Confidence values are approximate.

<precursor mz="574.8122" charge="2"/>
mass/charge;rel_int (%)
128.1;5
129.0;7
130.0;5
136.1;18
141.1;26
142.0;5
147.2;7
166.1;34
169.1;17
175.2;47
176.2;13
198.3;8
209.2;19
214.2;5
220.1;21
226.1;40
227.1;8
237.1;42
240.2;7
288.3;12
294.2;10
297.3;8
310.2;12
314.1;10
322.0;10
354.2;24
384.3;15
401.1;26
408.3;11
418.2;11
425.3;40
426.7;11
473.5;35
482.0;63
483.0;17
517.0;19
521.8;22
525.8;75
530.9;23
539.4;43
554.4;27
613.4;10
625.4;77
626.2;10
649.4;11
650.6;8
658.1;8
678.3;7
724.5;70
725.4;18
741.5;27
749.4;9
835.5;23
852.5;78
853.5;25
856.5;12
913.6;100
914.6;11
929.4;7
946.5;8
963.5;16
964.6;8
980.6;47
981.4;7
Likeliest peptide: APQQVAEHLR (99%)
Modifications: none; Elemental formula: C49H81N17O15; Calculated monoisotopic mass: 1147.6098 Da; Precursor error: +0.0 ppm; Intensity explained: 40%; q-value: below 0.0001; Stretches of unproven order: E7-H8
Labelled peaks: 169.1 = b2; 175.2 = y1; 288.3 = y2; 297.3 = b3; 408.3 = b4-NH3 or y3-NH3; 425.3 = y3 or b4; 539.4 = y9++; 554.4 = y4; 625.4 = y5; 626.2 = y5 iso1; 724.5 = y6; 725.4 = y6 iso1; 835.5 = y7-NH3; 852.5 = y7; 853.5 = y7 iso1; 963.5 = y8-NH3; 964.6 = y8-NH3 iso1; 980.6 = y8; 981.4 = y8 iso1

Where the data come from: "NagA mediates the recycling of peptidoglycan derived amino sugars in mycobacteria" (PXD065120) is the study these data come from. Biological source: Mycolicibacterium smegmatis. Experimental condition: material: whole cells; medium: Middlebrook 7H9; time: mid-exponential phase (OD600 0.8); genotype: nagA deletion mutant. Proteolysis: trypsin. Mass spectrometer used: Orbitrap Fusion. Fragments were measured at unit resolution, so match them within 0.5 m/z.